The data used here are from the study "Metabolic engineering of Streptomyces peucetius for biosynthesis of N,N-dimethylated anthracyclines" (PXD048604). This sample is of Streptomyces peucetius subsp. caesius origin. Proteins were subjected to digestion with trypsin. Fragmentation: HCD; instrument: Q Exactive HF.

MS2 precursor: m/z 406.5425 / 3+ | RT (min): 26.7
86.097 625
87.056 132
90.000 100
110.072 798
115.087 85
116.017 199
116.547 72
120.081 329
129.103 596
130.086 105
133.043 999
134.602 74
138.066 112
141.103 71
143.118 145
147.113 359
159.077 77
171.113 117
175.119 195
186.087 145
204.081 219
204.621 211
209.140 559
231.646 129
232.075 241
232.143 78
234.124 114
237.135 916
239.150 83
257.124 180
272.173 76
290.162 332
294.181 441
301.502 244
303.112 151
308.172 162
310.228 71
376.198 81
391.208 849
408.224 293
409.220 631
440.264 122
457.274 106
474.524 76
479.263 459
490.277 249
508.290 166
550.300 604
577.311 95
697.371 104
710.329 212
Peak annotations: 147.113 y1 +K; 294.181 y2 +F; 408.224 y3 +N; 479.263 y4 +A; 550.300 y5 +A; 710.329 y6 +C(+57.02); 237.135 b2 +HV; 308.172 b3 +A; 409.220 b4 +T; 508.290 b5 +V; 129.103 y1-H2O; 130.086 y1-NH3; 290.162 b3-H2O; 391.208 b4-H2O; 490.277 b5-H2O; 209.140 a2; 143.118 internal VA-CO; 171.113 internal VA; 186.087 internal AN; 204.081 internal C(+57.02)A-CO; 232.075 internal C(+57.02)A; 257.124 internal AAN; 303.112 internal C(+57.02)AA; 87.056 Imm-N; 110.072 Imm-H; 120.081 Imm-F; 133.043 Imm-C(cam)
First choice: HVATVC(+57.02)AANFK
Match probability: 0.99
Formula: C53H84N16O15S
Theoretical neutral mass: 1216.6023 Da
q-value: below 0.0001